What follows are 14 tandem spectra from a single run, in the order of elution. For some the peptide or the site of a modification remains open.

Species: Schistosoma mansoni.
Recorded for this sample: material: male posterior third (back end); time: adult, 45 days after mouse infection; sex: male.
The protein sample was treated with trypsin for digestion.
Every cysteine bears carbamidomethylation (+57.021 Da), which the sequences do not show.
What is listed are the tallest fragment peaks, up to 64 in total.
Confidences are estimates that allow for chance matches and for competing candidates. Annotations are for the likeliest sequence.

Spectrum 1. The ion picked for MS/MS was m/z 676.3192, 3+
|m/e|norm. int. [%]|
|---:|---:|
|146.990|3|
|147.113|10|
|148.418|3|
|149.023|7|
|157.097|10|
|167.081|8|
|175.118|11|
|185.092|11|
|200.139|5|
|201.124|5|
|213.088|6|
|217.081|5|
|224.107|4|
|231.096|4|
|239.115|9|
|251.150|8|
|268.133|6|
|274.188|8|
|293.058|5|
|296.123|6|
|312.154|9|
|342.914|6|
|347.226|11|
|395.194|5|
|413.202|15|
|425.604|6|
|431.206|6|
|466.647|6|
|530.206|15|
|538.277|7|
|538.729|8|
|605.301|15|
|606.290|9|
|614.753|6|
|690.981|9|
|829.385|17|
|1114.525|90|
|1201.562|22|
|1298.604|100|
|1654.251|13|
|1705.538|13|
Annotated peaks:
| m/z | ion |
|---|---|
| 175.118 | y1 +R |
| 605.301 | y5 |
| 829.385 | y7 +SH |
| 1114.525 | y10 +PST |
| 1201.562 | y11 +S |
| 1298.604 | y12 +P |
| 200.139 | b2 +AK |
| 157.097 | internal PS-CO |
| 167.081 | internal PS-H2O |
| 185.092 | internal PS |
| 213.088 | internal DP |
| 217.081 | internal SE |
| 231.096 | internal ET |
| 530.206 | internal PSETD |
Best candidate: AKPSETDPSPSTSHSTNQR (0.90)
Explained intensity: 61% | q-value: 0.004 | From protein: Putative scythe/bat3 (A0A3Q0KKY7) | Order taken from the database: A1-K2, P3-D7, P10-T12, S13-H14, S15-Q18

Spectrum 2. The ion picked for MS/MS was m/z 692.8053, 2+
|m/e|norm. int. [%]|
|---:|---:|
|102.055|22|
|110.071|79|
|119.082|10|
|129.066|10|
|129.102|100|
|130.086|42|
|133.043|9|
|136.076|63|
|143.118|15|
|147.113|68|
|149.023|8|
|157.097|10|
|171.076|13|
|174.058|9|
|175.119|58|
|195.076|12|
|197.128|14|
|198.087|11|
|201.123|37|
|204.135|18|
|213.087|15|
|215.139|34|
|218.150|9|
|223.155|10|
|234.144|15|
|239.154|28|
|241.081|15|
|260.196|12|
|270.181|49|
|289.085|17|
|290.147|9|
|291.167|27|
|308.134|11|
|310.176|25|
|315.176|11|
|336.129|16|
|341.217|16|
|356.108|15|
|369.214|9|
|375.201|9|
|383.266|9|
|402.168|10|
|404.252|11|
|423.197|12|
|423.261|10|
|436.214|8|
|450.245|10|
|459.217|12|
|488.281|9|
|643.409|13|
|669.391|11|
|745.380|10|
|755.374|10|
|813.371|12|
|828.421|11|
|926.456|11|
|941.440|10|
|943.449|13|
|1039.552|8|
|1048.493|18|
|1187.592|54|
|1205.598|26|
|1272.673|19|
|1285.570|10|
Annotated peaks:
| m/z | ion |
|---|---|
| 147.113 | y1 +K |
| 218.150 | y2 +A |
| 755.374 | y6 |
| 941.440 | y8 +GE |
| 129.102 | y1-H2O |
| 130.086 | y1-NH3 |
| 201.123 | y2-NH3 |
| 241.081 | b2-NH3 |
| 356.108 | b3-NH3 |
| 102.055 | E immonium |
| 133.043 | C(cam) immonium |
| 136.076 | Y immonium |
Best candidate: QEDAGEYTCIAK (0.90)
Explained intensity: 31% | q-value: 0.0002 | Order taken from the database: Q1-A4, G5-E6, Y7-I10

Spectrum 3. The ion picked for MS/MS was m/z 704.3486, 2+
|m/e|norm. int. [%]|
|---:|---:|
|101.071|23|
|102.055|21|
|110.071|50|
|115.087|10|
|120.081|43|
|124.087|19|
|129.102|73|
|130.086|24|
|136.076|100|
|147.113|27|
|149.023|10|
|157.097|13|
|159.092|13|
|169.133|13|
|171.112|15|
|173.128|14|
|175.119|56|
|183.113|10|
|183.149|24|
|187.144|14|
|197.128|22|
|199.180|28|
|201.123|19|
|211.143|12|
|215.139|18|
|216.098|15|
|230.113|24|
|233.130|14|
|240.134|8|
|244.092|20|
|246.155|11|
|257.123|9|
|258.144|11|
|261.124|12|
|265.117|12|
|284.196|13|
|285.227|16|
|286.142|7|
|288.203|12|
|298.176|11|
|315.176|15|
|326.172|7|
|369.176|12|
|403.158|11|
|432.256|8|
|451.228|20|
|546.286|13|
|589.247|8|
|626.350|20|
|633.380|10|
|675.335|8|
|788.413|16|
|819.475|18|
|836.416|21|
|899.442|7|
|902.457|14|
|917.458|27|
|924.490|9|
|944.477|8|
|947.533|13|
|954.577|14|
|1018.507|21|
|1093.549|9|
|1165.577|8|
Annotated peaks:
| m/z | ion |
|---|---|
| 175.119 | y1 +R |
| 432.256 | y4 +AVS |
| 244.092 | b2 +NE |
| 216.098 | a2 |
| 102.055 | E immonium |
| 120.081 | F immonium |
Best candidate: NEASAVFAADAVSR (0.80)

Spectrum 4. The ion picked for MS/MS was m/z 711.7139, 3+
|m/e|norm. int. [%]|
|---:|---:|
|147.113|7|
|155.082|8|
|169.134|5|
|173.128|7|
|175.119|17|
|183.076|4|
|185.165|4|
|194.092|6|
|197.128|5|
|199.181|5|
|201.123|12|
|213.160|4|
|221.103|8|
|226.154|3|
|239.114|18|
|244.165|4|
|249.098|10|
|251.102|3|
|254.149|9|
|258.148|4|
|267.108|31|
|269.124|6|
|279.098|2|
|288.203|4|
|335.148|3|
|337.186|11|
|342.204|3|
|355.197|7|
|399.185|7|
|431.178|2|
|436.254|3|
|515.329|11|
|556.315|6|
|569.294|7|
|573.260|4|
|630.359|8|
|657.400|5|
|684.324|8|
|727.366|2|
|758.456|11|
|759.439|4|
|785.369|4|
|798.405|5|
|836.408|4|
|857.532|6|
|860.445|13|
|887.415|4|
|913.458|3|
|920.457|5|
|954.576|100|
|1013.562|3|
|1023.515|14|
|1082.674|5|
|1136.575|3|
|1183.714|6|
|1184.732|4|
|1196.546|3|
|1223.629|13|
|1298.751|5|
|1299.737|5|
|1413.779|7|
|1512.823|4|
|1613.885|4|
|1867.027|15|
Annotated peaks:
| m/z | ion |
|---|---|
| 175.119 | y1 +R |
| 288.203 | y2 +I |
| 657.400 | y5 +QIQ |
| 758.456 | y6 +T |
| 857.532 | y7 +V |
| 954.576 | y8 +P |
| 1082.674 | y9 +K |
| 1183.714 | y10 +T |
| 1298.751 | y11 +D |
| 1413.779 | y12 +D |
| 1512.823 | y13 +V |
| 1613.885 | y14 +T |
| 1867.027 | y17 +PGV |
| 267.108 | b2 +HE |
| 249.098 | b2-H2O |
| 239.114 | a2 |
| 155.082 | internal PG |
| 169.134 | internal PV-CO |
| 173.128 | internal VT-CO |
| 197.128 | internal PV |
| 201.123 | internal VT |
| 226.154 | internal KP |
| 254.149 | internal PGV |
| 355.197 | internal PGVT |
| 431.178 | internal TVDD |
| 569.294 | internal PGVTVD |
Best candidate: HEPGVTVDDTKPVTQIQIR (0.99)
Explained intensity: 60% | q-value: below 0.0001 | From protein: NSFL1 cofactor p47 (G4VAK6) | Order taken from the database: H1-E2, P3-V5, Q15-Q17

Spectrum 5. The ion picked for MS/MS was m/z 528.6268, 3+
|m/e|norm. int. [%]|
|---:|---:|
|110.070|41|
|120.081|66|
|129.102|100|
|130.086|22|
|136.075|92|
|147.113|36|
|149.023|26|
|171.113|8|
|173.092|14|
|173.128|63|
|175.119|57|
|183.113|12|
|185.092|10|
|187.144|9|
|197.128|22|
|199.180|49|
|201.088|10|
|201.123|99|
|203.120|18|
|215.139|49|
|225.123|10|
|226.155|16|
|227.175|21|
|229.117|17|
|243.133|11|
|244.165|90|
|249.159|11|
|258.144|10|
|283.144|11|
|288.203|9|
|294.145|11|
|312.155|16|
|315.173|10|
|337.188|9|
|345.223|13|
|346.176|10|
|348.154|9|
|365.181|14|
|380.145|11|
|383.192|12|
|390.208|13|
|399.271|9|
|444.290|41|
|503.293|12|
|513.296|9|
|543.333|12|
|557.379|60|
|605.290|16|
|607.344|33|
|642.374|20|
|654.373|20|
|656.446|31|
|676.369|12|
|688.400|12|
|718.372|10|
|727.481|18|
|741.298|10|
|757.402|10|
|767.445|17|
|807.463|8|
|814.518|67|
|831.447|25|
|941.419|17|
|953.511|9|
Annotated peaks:
| m/z | ion |
|---|---|
| 147.113 | y1 +K |
| 244.165 | y2 +P |
| 444.290 | y4 +SL |
| 607.344 | y5 +Y |
| 807.463 | y7 +SL |
| 201.123 | b2 +SL |
| 513.296 | b5 +KPS |
| 676.369 | b6 +Y |
| 129.102 | y1-H2O |
| 130.086 | y1-NH3 |
| 226.155 | y2-H2O |
| 183.113 | b2-H2O |
| 173.128 | a2 |
| 348.154 | internal PSY |
| 136.075 | Y immonium |
Best candidate: SLKPSYTSLYSLPK (0.99)
Explained intensity: 40% | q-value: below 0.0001 | From protein: Putative lim domain (A0A3Q0KQT0) | Order taken from the database: S1-L2, K3-S5, S8-L9, S11-L12

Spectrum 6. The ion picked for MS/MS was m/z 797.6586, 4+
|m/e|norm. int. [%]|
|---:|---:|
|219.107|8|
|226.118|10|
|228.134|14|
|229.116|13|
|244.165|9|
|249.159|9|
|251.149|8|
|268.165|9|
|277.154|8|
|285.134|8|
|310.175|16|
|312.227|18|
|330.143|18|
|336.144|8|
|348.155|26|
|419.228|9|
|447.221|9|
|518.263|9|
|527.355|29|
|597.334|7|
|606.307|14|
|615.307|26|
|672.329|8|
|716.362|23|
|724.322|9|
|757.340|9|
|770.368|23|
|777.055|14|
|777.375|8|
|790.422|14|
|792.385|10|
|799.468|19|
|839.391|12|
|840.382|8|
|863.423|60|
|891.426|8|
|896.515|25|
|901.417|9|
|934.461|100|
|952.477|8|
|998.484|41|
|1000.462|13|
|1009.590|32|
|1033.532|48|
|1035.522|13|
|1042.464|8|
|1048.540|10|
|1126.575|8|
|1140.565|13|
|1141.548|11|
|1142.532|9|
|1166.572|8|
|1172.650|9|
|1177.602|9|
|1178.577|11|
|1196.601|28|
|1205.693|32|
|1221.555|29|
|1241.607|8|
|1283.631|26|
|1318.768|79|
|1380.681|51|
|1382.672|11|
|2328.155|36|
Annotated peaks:
| m/z | ion |
|---|---|
| 527.355 | y5 |
| 1126.575 | y10 |
| 1241.607 | y11 +D |
| 1196.601 | y21++ |
| 312.227 | b3 +VIV |
| 2328.155 | y21-CH4SO |
Best candidate: VIVINAADPM(+15.99)ADKLNDIHDVDTHM(+15.99)PGLLK (0.60)

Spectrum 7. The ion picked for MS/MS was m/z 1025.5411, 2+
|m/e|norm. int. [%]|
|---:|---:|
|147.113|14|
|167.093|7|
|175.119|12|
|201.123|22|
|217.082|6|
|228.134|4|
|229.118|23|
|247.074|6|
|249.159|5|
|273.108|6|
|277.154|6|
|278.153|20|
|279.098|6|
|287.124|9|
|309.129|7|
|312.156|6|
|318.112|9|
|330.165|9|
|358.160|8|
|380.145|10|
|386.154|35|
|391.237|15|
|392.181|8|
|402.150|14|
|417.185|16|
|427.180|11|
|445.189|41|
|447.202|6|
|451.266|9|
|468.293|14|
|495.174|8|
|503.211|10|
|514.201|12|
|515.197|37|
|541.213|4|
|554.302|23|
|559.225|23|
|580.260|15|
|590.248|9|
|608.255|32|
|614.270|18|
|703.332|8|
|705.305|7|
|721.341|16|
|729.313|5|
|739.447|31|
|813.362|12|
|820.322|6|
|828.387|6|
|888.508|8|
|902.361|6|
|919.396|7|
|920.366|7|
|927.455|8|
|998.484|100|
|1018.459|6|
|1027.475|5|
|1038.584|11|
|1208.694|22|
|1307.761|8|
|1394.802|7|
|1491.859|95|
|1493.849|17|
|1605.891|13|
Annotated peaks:
| m/z | ion |
|---|---|
| 175.119 | y1 +R |
| 468.293 | y4 +PPV |
| 739.447 | y7 +LSA |
| 1038.584 | y10 +ALD |
| 1208.694 | y12 +GI |
| 1307.761 | y13 +V |
| 1394.802 | y14 +S |
| 1491.859 | y15 +P |
| 1605.891 | y16 +N |
| 445.189 | b4 |
| 559.225 | b5 +N |
| 451.266 | y4-NH3 |
| 427.180 | b4-H2O |
| 541.213 | b5-H2O |
| 417.185 | a4 |
| 309.129 | internal GHN |
Best candidate: SYGHNPSVGIALDLSAPPVR (0.90)
Explained intensity: 34% | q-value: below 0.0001 | From protein: Pyruvate kinase (A0A5K4EZZ9) | Order taken from the database: S1-H4, G9-I10, A11-D13, L14-A16, P17-V19

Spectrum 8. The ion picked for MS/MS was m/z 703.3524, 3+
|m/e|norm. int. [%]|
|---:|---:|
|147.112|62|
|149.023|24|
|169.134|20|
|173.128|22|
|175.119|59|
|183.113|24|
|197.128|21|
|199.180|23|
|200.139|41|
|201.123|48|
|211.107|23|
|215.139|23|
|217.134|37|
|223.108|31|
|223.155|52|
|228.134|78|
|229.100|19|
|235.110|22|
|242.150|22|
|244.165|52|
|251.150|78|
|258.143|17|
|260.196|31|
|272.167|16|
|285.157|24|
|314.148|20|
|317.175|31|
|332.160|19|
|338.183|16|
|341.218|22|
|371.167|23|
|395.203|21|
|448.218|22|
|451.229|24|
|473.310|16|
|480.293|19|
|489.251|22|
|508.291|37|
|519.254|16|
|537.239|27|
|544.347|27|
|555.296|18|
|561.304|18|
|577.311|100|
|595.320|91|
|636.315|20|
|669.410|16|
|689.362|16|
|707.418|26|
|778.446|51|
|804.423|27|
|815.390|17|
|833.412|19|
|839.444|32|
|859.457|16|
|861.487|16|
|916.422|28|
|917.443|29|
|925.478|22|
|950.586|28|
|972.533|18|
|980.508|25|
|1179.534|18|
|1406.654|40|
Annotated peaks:
| m/z | ion |
|---|---|
| 147.112 | y1 +K |
| 260.196 | y2 +L |
| 473.310 | y4 +NV |
| 544.347 | y5 +A |
| 707.418 | y6 +Y |
| 778.446 | y7 +A |
| 925.478 | y8 +M(+15.99) |
| 251.150 | b2 +HL |
| 338.183 | b3 +S |
| 395.203 | b4 +G |
| 508.291 | b5 +I |
| 595.320 | b6 +S |
| 839.444 | b8 +PF |
| 861.487 | y8-CH4SO |
| 577.311 | b6-H2O |
| 519.254 | b10-H2O++ |
| 916.422 | b17-NH3++ |
| 223.155 | a2 |
| 480.293 | a5 |
| 258.143 | internal LSG |
| 285.157 | internal ANV |
| 314.148 | internal SPF-H2O |
| 332.160 | internal SPF |
| 448.218 | internal YANV |
Best candidate: HLSGISPFSEQM(+15.99)AYANVLK (0.99)
Explained intensity: 44% | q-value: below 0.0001 | From protein: peptidylprolyl isomerase (G4VD59) | Order taken from the database: H1-L2, P7-F8, S9-Q11, N16-V17

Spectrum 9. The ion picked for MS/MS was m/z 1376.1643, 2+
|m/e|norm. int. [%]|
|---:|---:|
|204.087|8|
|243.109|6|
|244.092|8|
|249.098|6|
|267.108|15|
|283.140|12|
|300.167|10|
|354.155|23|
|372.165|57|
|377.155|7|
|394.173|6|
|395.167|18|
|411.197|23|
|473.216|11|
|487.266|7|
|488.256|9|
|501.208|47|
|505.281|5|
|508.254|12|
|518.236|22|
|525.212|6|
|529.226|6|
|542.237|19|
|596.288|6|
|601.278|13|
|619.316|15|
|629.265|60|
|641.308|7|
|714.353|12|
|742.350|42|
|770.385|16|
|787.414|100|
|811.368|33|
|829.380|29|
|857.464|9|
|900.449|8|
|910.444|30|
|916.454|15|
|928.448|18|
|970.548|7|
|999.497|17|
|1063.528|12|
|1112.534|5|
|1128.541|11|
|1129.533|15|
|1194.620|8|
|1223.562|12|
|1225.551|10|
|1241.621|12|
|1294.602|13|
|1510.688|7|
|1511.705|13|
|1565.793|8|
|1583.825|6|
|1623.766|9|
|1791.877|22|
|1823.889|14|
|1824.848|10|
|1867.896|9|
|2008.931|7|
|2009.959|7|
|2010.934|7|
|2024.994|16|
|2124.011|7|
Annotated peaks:
| m/z | ion |
|---|---|
| 487.266 | y4 |
| 857.464 | y7 +AWI |
| 970.548 | y8 +L |
| 1565.793 | y13 |
| 2024.994 | y18 |
| 244.092 | b2 +NE |
| 529.226 | b5 +GVE |
Best candidate: NEGVEVVGVSTDSHFSHLAWINTPR (0.90)
Explained intensity: 6% | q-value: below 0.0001 | Order taken from the database: N1-E2, G3-E5, G8-D12, S13-H17, A19-I21, N22-R25

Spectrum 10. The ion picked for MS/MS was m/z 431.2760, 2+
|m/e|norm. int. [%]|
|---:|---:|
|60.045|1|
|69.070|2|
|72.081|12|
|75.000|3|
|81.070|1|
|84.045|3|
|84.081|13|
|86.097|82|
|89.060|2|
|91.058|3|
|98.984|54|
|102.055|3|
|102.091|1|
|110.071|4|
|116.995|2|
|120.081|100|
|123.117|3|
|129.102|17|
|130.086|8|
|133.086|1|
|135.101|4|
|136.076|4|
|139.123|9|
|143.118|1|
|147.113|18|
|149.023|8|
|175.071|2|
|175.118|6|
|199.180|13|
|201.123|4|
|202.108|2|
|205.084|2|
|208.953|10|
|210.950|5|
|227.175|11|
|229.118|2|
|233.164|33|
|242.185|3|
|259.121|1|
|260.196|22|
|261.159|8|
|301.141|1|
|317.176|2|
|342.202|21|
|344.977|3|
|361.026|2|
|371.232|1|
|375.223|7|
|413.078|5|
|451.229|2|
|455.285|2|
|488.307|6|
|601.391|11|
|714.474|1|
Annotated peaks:
| m/z | ion |
|---|---|
| 147.113 | y1 +K |
| 260.196 | y2 +L |
| 375.223 | y3 +D |
| 488.307 | y4 +L |
| 601.391 | y5 +L |
| 714.474 | y6 +L |
| 261.159 | b2 +FL |
| 129.102 | y1-H2O |
| 130.086 | y1-NH3 |
| 242.185 | y2-H2O |
| 233.164 | a2 |
| 199.180 | internal LL-CO |
| 201.123 | internal LD-CO |
| 227.175 | internal LL |
| 229.118 | internal LD |
| 342.202 | internal LLD |
| 455.285 | internal LLLD |
| 84.081 | K-NH3 immonium |
| 86.097 | L/I immonium |
| 120.081 | F immonium |
Best candidate: FLLLDLK (0.99)
Explained intensity: 70% | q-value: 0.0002 | Order taken from the database: none

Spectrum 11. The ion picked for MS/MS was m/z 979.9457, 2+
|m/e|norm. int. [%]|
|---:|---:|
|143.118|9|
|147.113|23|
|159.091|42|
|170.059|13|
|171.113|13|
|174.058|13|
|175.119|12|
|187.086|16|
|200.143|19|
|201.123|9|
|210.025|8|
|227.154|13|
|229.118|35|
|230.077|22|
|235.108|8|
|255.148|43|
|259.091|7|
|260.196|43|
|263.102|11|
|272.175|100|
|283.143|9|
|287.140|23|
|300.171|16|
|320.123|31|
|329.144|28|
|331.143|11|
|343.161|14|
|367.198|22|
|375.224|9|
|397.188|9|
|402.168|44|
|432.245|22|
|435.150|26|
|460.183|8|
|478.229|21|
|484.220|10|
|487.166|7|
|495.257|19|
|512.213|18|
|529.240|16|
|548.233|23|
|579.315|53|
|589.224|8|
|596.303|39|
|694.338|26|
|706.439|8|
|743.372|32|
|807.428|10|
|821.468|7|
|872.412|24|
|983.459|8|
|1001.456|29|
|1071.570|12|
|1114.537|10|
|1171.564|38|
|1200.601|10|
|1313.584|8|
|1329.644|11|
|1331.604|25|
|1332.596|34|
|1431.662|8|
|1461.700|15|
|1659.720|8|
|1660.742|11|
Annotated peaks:
| m/z | ion |
|---|---|
| 147.113 | y1 +K |
| 367.198 | y3 +GY |
| 495.257 | y4 +Q |
| 596.303 | y5 +T |
| 743.372 | y6 +F |
| 872.412 | y7 +E |
| 1001.456 | y8 +E |
| 1114.537 | y9 +L |
| 1171.564 | y10 +G |
| 1331.604 | y11 +C |
| 1659.720 | y14 +NDV |
| 300.171 | b2 +WI |
| 529.240 | b4 +ND |
| 478.229 | y4-NH3 |
| 1313.584 | y11-H2O |
| 397.188 | b3-NH3 |
| 512.213 | b4-NH3 |
| 272.175 | a2 |
| 329.144 | internal NDV |
| 331.143 | internal CGL |
| 343.161 | internal IND |
| 460.183 | internal CGLE |
| 159.091 | W immonium |
| 1332.596 | y11 isotope |
Best candidate: WINDVCGLEEFTQGYK (0.99)
Explained intensity: 46% | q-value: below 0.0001 | From protein: 1,4-alpha-glucan branching enzyme (A0A3Q0KJC9) | Order taken from the database: W1-I2, N3-D4, G14-Y15

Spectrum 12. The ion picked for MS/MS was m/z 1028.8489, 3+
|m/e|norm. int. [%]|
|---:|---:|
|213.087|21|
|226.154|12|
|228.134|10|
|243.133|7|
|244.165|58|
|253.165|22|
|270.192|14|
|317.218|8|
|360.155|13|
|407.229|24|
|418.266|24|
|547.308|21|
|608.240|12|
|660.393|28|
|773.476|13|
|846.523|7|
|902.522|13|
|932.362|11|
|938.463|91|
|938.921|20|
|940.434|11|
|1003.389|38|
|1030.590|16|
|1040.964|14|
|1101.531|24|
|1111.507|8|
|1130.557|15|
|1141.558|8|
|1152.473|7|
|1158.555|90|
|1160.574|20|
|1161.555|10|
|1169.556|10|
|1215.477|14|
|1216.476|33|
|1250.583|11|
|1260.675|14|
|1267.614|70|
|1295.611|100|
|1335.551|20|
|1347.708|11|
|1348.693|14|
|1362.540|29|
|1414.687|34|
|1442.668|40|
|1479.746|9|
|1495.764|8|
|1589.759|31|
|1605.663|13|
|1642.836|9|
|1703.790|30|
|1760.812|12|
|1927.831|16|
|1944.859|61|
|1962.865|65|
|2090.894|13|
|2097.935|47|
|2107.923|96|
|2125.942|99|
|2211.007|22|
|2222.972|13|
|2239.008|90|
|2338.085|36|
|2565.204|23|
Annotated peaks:
| m/z | ion |
|---|---|
| 244.165 | y2 +PK |
| 407.229 | y3 +Y |
| 846.523 | y7 |
| 1495.764 | y13 |
| 1642.836 | y14 +F |
| 270.192 | b2 +IR |
| 938.463 | b8 |
| 1101.531 | b9 +Y |
| 1158.555 | b10 +G |
| 1295.611 | b11 +H |
| 1442.668 | b12 +F |
| 1589.759 | b13 +F |
| 1703.790 | b14 +N |
| 1760.812 | b15 +G |
| 1962.865 | b17 +DS |
| 2125.942 | b18 +Y |
| 2239.008 | b19 +I |
| 2338.085 | b20 +V |
| 1169.556 | b20++ |
| 2565.204 | b22 +LN |
| 226.154 | y2-H2O |
| 253.165 | b2-NH3 |
| 1944.859 | b17-H2O |
| 2107.923 | b18-H2O |
| 1111.507 | b19-NH3++ |
| 1130.557 | a10 |
| 1267.614 | a11 |
| 1414.687 | a12 |
| 2097.935 | a18 |
| 228.134 | internal LN |
Best candidate: IRPVNENDYGHFFNGDSYIVLNIYPK (0.99)
Explained intensity: 69% | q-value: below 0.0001 | From protein: Putative gelsolin (A0A3Q0KUI2) | Order taken from the database: I1-R2, P3-D8, D16-S17, L21-N22, P25-K26
Further peaks fit a co-eluting peptide: M(+15.99)M(+15.99)SGIHQDAPDFIEMSTEQEILETGIK (3+), giving y3 317.218, y4 418.266, y5 547.308, y6 660.393, y7 773.476, y8 902.522, b8 932.362, b9 1003.389, b11 1215.477, y11 1260.675, b12 1362.540

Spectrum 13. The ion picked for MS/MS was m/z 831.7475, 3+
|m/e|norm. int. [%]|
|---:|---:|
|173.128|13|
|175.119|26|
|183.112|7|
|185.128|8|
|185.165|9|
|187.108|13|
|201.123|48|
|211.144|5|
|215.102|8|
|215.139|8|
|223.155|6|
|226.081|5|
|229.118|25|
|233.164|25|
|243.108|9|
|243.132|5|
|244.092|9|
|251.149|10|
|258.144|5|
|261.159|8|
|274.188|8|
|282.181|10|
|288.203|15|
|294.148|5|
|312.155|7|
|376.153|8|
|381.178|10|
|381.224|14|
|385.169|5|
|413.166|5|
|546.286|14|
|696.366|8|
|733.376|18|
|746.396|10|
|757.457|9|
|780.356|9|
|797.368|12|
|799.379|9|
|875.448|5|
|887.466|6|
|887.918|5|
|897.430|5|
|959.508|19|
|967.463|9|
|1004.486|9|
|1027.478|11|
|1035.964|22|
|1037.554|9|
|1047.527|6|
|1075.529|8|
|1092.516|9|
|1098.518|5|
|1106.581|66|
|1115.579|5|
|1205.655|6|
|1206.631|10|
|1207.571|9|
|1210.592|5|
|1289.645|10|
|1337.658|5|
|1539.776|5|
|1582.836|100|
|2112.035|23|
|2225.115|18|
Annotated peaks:
| m/z | ion |
|---|---|
| 294.148 | y2 +M(+15.99)K |
| 381.178 | y3 +S |
| 312.155 | y5++ +LE |
| 797.368 | y7 +SS |
| 229.118 | b2 +DL |
| 376.153 | b3 +M(+15.99) |
| 1027.478 | b10 |
| 1047.527 | y10-CH4SO |
| 1289.645 | y12-CH4SO |
| 201.123 | a2 |
Best candidate: DLM(+15.99)SGTGVIHIIENSISSLESM(+15.99)K (0.90)
Explained intensity: 17% | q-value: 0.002 | From protein: Transforming growth factor-beta-induced protein ig-h3 (A0A3Q0KT37) | Order taken from the database: D1-L2, S4-H10, I11-I16, L19-E20, M22-K23

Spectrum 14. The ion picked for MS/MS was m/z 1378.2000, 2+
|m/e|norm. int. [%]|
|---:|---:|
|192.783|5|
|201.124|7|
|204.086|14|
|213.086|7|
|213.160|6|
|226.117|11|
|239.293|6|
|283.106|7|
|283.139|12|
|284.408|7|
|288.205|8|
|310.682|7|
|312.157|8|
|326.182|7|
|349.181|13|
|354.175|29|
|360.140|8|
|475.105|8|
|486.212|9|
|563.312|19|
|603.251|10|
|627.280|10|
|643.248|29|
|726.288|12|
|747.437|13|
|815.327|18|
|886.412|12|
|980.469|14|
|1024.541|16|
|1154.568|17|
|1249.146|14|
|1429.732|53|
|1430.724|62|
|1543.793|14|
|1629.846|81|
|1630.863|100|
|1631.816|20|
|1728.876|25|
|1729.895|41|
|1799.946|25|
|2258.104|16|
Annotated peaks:
| m/z | ion |
|---|---|
| 349.181 | y3 +SSR |
| 563.312 | y5 +TL |
| 747.437 | y7 +AL |
| 1024.541 | y9 +NY |
| 1429.732 | y12 +YLE |
| 1629.846 | y14 +SI |
| 1799.946 | y16 +AV |
| 213.160 | b2 +IV |
| 226.117 | internal PGA |
| 283.139 | internal PGAG |
| 354.175 | internal PGAGA |
| 1430.724 | y12 isotope |
| 1630.863 | y14 isotope |
Best candidate: IVPGAGACETAVSIYLENYALTLSSR (0.90)
Explained intensity: 55% | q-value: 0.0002 | Order taken from the database: I1-V2, P3-T10, A11-V12, S13-I14, Y15-E17, N18-Y19, A20-L21, T22-L23, S24-R26